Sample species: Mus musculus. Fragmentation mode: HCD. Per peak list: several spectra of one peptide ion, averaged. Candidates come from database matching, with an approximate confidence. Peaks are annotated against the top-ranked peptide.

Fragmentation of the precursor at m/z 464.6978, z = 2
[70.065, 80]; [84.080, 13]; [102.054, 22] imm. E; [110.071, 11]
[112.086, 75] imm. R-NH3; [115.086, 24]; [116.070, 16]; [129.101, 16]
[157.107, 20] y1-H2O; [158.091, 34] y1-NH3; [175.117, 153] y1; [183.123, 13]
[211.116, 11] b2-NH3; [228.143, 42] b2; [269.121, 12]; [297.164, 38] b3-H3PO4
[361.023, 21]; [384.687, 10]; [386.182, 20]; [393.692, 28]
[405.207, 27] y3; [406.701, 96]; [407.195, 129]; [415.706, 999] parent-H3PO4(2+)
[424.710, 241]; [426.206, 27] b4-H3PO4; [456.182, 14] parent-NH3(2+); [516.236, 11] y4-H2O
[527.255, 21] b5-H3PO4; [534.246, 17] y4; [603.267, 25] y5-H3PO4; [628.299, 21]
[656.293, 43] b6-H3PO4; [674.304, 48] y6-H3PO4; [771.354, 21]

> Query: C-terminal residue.
It is arginine (R).

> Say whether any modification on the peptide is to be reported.
Yes, list phosphorylation on S3.

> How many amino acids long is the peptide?
7 residues in total.

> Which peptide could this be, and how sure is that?
RAS[Phospho]ETER
Reliability: firm, 99%
Other contenders: n/a

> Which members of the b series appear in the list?
b2.

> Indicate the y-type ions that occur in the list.
y1, y3 and y4.

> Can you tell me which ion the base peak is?
Peak m/z 415.706 -> parent-H3PO4(2+): the whole peptide after loss of phosphoric acid.

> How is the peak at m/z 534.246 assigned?
The peak at m/z 534.246 is assigned to y4, which represents the last 4 residues (ETER), charge 1+.